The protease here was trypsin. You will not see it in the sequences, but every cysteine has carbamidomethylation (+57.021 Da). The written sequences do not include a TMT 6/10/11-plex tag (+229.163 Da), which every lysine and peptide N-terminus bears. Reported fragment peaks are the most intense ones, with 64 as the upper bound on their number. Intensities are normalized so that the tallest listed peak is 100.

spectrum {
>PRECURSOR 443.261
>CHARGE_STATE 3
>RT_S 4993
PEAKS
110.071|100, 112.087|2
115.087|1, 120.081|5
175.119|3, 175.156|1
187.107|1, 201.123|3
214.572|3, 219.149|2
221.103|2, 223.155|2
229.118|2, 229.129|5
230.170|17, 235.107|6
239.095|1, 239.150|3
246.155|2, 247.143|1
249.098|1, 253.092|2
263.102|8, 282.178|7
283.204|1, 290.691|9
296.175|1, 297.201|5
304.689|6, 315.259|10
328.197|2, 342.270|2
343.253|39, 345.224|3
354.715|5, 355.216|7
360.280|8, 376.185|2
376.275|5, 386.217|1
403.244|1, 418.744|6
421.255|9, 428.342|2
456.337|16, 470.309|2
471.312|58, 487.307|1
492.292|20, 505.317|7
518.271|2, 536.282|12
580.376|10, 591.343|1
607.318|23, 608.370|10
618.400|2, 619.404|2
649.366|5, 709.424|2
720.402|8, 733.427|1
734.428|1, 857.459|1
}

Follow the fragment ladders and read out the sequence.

Precursor at m/z 443.261 and 3+, hence neutral mass 1326.761 Da.

The y ions, taken from the C-terminus, build up from water plus a proton (19.018):
y2 246.155: +227.137 = perhaps A + R, or L/I + N, or Q + V (order unknown)
y3 345.224: +99.069 = V
y4 492.292: +147.068 = F
y5 607.318: +115.026 = D
y6 720.402: +113.084 = L/I
y7 857.459: +137.057 = H
Spacing between the final y ion and MH+: 470.31 = perhaps L/I + Q, after taking off the terminal +229.16 (order unknown)

b ions: N-terminus first, starting mass one proton (1.007):
b1 343.253: +342.246 = L/I with the terminal +229.16
b2 471.312: +128.059 = Q
b3 608.370: +137.058 = H

So far the sequence reads LQHLDFV[227.137 Da], with masses in place of the unread parts. L stands for leucine or isoleucine, which have the same mass.

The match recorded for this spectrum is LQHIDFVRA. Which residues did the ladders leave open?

227.137 Da is RA, whose residues add up to 227.138.
Calculated mass 1326.761 Da; observed 1326.761 Da.

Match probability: 99%
Peak annotations:
m/z 246.155: y2
m/z 345.224: y3
m/z 492.292: y4
m/z 607.318: y5
m/z 720.402: y6
m/z 857.459: y7
m/z 343.253: b1
m/z 471.312: b2
m/z 608.370: b3
m/z 304.689: b3²⁺
m/z 418.744: b5²⁺
m/z 229.129: y2-NH3
m/z 328.197: y3-NH3
m/z 591.343: b3-NH3
m/z 296.175: b3-NH3²⁺
m/z 315.259: a1
m/z 580.376: a3
m/z 201.123: internal ID-CO
m/z 219.149: internal FV-CO
m/z 229.118: internal ID
m/z 235.107: internal DF-CO
m/z 247.143: internal FV
m/z 263.102: internal DF
m/z 376.185: internal IDF
m/z 403.244: internal FVR
m/z 518.271: internal DFVR
m/z 110.071: immonium H
m/z 112.087: immonium R-NH3
m/z 120.081: immonium F
m/z 230.170: intact tag